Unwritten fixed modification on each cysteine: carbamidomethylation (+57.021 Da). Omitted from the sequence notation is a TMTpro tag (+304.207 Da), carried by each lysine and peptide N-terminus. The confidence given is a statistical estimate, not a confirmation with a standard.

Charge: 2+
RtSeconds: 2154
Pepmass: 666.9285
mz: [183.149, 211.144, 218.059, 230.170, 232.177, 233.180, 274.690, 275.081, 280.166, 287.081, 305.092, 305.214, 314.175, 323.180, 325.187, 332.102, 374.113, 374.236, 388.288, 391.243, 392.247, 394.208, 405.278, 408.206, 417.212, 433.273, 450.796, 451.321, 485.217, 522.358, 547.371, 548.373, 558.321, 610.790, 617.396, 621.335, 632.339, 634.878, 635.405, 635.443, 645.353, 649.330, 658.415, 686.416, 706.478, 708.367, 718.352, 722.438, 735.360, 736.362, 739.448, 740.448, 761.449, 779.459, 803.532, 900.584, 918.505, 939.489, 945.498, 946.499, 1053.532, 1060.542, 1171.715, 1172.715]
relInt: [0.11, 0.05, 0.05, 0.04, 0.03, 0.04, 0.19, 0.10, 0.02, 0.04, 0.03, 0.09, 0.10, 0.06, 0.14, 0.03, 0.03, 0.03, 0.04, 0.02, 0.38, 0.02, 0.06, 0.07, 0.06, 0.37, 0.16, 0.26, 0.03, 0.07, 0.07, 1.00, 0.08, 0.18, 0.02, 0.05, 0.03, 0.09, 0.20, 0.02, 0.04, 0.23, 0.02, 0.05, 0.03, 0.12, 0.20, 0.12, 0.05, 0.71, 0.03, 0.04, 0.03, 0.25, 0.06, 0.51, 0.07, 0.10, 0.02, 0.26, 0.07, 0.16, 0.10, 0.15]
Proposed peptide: QPPAIAK
Confidence in the match: very strong, 99%
Chemical formula: C49[13C]14H107N11[15N]4O15 | Precursor mass error: +0.2 ppm | Intensity explained: 21% | Species: Mus musculus | Neutral mass: 1331.842 Da
Peak identities: 900.584 (y6), 433.273 (b1), 451.321 (y1), 450.796 (y6²⁺), 305.214 (intact tag), 522.358 (y2), 803.532 (y5), 405.278 (a1), 706.478 (y4), 635.443 (y3), 658.415 (prec-NH3²⁺)

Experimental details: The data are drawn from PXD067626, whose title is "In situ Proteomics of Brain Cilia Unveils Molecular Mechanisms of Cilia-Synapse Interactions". Origin (species): Mus musculus. Sample details: extract: streptavidin-enriched biotinylated proteins; fraction: fraction 8. Proteins were subjected to digestion with trypsin. Fragmentation was carried out by HCD.